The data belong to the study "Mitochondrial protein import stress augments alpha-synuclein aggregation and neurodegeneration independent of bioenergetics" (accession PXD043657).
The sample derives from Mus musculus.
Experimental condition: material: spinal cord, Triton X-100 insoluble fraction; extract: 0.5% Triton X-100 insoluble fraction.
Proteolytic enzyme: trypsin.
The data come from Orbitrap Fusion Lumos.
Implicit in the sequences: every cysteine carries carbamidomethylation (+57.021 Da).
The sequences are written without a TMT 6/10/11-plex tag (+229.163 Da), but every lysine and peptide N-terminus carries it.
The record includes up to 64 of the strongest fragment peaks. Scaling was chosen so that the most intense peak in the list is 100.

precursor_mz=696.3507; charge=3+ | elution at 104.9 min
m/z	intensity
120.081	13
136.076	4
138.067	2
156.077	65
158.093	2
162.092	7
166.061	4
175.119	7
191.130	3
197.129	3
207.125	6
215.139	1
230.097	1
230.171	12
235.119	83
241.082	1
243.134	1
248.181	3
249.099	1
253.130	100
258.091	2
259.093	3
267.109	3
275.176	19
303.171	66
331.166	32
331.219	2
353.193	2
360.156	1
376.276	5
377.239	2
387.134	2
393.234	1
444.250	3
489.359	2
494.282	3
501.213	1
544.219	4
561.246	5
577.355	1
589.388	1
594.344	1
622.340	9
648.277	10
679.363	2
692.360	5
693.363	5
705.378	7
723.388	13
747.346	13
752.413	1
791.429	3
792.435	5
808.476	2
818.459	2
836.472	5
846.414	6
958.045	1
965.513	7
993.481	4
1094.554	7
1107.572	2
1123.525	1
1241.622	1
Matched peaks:
mz,ion
120.081,imm F
136.076,imm Y
158.093,y1-NH3
175.119,y1
230.171,whole tag
331.219,b1
387.134,PCE internal
494.282,b2
544.219,y4-NH3
561.246,y4
594.344,a3
622.340,b3
648.277,y5
705.378,b4-H2O
723.388,b4
747.346,y6
808.476,a5
818.459,b5-H2O
836.472,b5
846.414,y7
965.513,b6
993.481,y8
1094.554,b7
1241.622,b8
Best candidate: TYQTLEEFVVSPCER
Conf.: 99%
Intensity explained: 24%
Backbone bonds with an ion: 12 of 14
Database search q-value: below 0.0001
Source protein: Brorin (Vwc2, Q8C8N3)
Protein positions: 223-237
Species: Mus musculus
Precursor neutral mass: 2086.030 Da
Order not shown by the fragments: P12-E14